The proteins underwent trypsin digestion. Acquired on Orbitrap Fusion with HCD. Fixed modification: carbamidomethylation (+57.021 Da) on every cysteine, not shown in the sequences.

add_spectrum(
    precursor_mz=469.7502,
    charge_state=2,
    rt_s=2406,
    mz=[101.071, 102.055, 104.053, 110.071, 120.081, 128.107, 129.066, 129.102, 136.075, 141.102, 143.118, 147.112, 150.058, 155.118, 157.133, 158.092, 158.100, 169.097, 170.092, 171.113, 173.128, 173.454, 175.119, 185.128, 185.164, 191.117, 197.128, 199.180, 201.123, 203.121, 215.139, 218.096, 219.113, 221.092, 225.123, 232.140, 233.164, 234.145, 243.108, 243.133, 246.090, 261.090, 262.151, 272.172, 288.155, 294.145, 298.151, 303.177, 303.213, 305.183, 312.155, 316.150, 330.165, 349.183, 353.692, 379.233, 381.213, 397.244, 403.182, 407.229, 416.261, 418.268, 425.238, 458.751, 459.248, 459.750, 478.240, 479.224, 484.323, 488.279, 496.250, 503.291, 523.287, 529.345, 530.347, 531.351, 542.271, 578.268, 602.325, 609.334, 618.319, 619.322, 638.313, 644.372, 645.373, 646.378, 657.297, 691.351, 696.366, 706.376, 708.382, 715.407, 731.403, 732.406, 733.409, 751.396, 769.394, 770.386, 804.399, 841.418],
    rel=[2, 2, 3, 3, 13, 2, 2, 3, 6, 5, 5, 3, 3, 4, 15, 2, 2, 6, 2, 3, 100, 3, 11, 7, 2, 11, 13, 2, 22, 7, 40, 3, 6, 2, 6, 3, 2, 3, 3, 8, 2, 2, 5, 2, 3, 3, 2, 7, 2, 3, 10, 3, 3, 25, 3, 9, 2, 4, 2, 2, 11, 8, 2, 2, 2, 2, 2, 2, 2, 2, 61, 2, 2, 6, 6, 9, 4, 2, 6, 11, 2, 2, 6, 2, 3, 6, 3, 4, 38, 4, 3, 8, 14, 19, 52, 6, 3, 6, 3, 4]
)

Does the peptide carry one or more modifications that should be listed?
None to report.

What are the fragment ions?
a1 = 102.055, imm. F = 120.081, y1-NH3 = 158.092, y1 = 175.119, a2 = 215.139, b2-H2O = 225.123, b2 = 243.133, y2 = 262.151, b3-H2O = 312.155, b3 = 330.165, y3 = 349.183, b4-H2O = 425.238, y4-H2O = 478.240, y4-NH3 = 479.224, y4 = 496.250, y5 = 609.334, y6 = 696.366

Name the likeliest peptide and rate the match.
- ELSIFSSR	0.99

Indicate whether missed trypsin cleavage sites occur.
No, none.

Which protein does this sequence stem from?
Starvation-sensing protein RspB (rspB, P38105), residues 276 to 283.

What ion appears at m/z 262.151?
The identity of the m/z 262.151 peak is y2: the last 2 residues (SR), charge 1+.